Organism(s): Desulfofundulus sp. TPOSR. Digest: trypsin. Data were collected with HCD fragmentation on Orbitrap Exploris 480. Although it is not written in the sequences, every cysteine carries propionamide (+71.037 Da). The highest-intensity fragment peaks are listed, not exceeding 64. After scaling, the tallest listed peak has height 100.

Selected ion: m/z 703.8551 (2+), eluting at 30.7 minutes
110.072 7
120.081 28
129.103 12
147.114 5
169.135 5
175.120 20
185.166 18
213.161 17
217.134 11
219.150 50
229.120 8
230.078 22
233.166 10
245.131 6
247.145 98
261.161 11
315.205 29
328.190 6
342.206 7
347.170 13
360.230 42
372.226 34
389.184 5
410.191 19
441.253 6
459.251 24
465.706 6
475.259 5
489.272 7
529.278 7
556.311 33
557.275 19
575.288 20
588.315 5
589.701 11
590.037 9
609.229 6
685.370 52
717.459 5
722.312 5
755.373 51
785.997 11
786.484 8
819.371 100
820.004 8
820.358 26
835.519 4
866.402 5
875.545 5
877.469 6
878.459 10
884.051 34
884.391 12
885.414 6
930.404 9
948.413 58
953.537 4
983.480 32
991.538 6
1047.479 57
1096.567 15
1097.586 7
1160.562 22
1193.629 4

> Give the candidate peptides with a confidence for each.
VFIVEPLM(ox)DGDR (very high)

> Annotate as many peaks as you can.
ion	m/z
y1+	175.120
y3+	347.170
y5+	609.229
y6+	722.312
y7+	819.371
y7++	410.191
y8+	948.413
y9+	1047.479
y10+	1160.562
b2+	247.145
b3+	360.230
y7-CH4SO+	755.373
y8-H2O+	930.404
y8-H2O++	465.706
y9-CH4SO+	983.480
y10-CH4SO+	1096.567
a2+	219.150
int. IV-CO	185.166
int. IV	213.161
int. VE	229.120
int. FI-CO	233.166
int. FI	261.161
int. IVE	342.206
int. FIVE	489.272
imm F	120.081